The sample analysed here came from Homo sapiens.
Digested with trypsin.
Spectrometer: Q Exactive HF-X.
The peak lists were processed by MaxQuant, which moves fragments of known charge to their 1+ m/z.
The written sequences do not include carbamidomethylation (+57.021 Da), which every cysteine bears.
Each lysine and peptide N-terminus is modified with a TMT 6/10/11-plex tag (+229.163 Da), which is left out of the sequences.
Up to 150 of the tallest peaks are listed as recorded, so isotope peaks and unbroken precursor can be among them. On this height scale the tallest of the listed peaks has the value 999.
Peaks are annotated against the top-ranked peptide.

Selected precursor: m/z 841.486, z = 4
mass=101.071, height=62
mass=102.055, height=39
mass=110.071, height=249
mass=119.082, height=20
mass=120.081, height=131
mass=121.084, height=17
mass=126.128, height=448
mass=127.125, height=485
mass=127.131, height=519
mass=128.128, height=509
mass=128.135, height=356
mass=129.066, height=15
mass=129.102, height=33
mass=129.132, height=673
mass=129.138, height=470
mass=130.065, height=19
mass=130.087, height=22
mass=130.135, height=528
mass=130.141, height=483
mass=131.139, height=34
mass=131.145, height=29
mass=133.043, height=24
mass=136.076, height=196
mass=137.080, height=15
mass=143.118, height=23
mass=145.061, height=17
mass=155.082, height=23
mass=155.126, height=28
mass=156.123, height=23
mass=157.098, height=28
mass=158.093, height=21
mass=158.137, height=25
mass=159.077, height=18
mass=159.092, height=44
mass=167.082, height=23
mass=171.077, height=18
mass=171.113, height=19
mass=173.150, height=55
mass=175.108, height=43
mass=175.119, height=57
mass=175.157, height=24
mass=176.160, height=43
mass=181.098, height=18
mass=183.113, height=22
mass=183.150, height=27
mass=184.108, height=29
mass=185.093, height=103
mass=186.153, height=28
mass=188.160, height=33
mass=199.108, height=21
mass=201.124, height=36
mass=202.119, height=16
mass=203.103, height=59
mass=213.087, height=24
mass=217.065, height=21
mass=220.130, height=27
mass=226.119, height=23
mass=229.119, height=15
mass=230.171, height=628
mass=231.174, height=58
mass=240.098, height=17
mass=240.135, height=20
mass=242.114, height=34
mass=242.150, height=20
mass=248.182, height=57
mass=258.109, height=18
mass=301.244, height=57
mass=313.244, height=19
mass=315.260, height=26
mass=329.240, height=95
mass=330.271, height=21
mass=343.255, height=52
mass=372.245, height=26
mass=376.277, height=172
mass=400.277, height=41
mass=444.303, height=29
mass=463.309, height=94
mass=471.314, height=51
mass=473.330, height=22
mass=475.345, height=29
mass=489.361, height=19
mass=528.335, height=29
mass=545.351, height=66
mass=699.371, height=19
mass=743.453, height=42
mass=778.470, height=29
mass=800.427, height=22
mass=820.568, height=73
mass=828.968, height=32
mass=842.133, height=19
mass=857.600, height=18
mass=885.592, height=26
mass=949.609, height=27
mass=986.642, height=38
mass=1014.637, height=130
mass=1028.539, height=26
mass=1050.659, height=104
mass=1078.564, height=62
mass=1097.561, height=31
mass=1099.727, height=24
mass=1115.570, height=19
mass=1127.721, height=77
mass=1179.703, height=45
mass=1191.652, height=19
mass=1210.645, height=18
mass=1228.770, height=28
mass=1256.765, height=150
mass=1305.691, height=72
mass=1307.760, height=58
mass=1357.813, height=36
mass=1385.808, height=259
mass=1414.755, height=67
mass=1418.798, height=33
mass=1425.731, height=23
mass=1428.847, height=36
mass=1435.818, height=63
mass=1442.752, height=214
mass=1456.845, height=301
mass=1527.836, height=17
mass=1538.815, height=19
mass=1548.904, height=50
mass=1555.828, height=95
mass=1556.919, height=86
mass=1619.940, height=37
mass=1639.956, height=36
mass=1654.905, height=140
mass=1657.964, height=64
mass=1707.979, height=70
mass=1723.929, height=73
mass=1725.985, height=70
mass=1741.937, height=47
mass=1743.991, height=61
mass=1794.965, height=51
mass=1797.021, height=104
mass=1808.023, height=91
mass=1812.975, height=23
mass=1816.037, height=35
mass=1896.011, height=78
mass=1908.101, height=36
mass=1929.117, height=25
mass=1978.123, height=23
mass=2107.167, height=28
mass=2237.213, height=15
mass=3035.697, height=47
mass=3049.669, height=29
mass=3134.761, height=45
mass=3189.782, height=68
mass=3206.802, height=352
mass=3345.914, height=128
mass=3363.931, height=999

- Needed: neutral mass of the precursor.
  3361.915 Da, found by subtracting 1.00728 from the m/z and multiplying the difference by 4.

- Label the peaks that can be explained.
  129.132 → tag reporter
230.171 → whole tag
130.135 → tag reporter
127.131 → tag reporter
128.128 → tag reporter
127.125 → tag reporter
130.141 → tag reporter
129.138 → tag reporter
126.128 → tag reporter
128.135 → tag reporter
1456.845 → b9
1385.808 → b8
376.277 → y1
1256.765 → b7
1014.637 → b5
1797.021 → b13-18
1050.659 → y5
329.240 → b1
463.309 → y2
1808.023 → y12
1127.721 → b6
820.568 → y3
1725.985 → b12-18
1435.818 → y8
101.071 → imm Q
1743.991 → b12
1307.760 → y7
231.174 → whole tag 13C
301.244 → a1
1548.904 → y9
1179.703 → y6
400.277 → b2
102.055 → imm E
986.642 → a5
1619.940 → y10
1357.813 → a8
1428.847 → a9
131.139 → tag reporter
1418.798 → y8-17
131.145 → tag reporter
528.335 → b3
1228.770 → a7
2107.167 → y15
949.609 → y4
885.592 → b4
1099.727 → a6
1978.123 → y14
857.600 → a4

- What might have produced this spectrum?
  * VAQKELEEAVTSALQQETEKSK, probability 99%